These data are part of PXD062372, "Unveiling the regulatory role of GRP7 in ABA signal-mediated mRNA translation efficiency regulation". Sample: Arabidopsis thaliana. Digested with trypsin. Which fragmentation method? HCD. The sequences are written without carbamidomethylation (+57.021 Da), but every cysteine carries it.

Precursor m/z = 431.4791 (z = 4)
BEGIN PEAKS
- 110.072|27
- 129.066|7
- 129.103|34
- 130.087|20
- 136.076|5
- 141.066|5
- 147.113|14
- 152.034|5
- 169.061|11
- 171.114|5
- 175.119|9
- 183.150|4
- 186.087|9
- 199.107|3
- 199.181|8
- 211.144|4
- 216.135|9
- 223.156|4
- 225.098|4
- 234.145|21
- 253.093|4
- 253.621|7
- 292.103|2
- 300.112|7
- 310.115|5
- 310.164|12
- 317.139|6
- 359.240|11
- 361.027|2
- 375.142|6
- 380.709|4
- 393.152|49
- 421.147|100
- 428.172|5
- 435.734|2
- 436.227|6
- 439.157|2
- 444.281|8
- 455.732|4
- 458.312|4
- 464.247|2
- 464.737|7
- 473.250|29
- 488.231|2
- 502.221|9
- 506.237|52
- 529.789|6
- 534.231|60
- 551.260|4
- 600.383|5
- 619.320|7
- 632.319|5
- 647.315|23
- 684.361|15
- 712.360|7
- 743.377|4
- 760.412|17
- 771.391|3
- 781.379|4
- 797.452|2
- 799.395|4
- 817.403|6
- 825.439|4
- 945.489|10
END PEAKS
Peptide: EGDHIIIGQCRPLSK
Posterior probability: 0.50
Not ruled out: EGDHLIIGQCRPLSK - 0.50
Mass alone cannot separate the I and L versions.
Measured neutral mass: 1721.887 Da
Ions assigned under the best match:
y1 +K: 147.113
y2 +S: 234.145
y4 +PL: 444.281
y5 +R: 600.383
y6 +C: 760.412
y6 2+: 380.709
y8 +GQ: 945.489
y8 2+: 473.250
y9 2+ +I: 529.789
b4: 439.157
y1-H2O: 129.103
y1-NH3: 130.087
y2-H2O: 216.135
y7-H2O 2+: 435.734
y7-NH3 2+: 436.227
y8-H2O 2+: 464.247
y8-NH3 2+: 464.737
b2-H2O: 169.061
b4-H2O: 421.147
b5-H2O: 534.231
b6-H2O: 647.315
int(IG): 171.114
int(PL-CO): 183.150
int(GQ): 186.087
int(PL): 211.144
int(DH-CO): 225.098
int(DH): 253.093
int(GDH): 310.115
int(CR): 317.139
int(GQCR): 502.221
H immonium: 110.072